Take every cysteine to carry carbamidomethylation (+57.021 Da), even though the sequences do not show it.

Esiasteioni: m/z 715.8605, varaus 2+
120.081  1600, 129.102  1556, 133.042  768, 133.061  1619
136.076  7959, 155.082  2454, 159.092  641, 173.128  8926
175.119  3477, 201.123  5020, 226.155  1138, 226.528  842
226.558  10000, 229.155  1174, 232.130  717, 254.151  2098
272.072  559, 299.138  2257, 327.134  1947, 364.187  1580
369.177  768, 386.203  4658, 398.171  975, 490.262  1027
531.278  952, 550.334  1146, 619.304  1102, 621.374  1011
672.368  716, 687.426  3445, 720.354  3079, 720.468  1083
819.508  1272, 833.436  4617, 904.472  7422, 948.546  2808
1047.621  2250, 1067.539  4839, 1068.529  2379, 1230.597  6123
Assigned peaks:
m/z 175.119: y1
m/z 490.262: y4
m/z 619.304: y5
m/z 720.354: y6
m/z 833.436: y7
m/z 904.472: y8
m/z 1067.539: y9
m/z 1230.597: y10
m/z 201.123: b2
m/z 364.187: b3
m/z 173.128: a2
m/z 299.138: int YY-CO
m/z 327.134: int YY
m/z 398.171: int YYA
m/z 136.076: imm(Y)
Interpretation: TVYYALTELSDR
Confidence: 99%
Runners-up: -
Modified residues: none
Mass error: -1.7 ppm
Share of listed intensity explained: 56%
Cleavages seen: 8 of 11
Protein match: Asp23/Gls24 family envelope stress response protein (CBS1_01495, A0AAE5X9X0)
Species: Fervidobacterium changbaicum
Measured neutral mass: 1429.706 Da

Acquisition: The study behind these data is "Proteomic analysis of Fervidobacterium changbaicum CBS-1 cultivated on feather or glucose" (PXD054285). Taxonomy: Fervidobacterium changbaicum. Bead-beating protein extraction, short SDS-PAGE migration, single band excision, cysteine alkylation, trypsin digestion; Exploris 480 data-dependent acquisition, label-free spectral counting. Experimental condition: strain: CBS-1; genome: CP026721. Enzymatic digestion was performed using trypsin. Spectrometer: Orbitrap Exploris 480.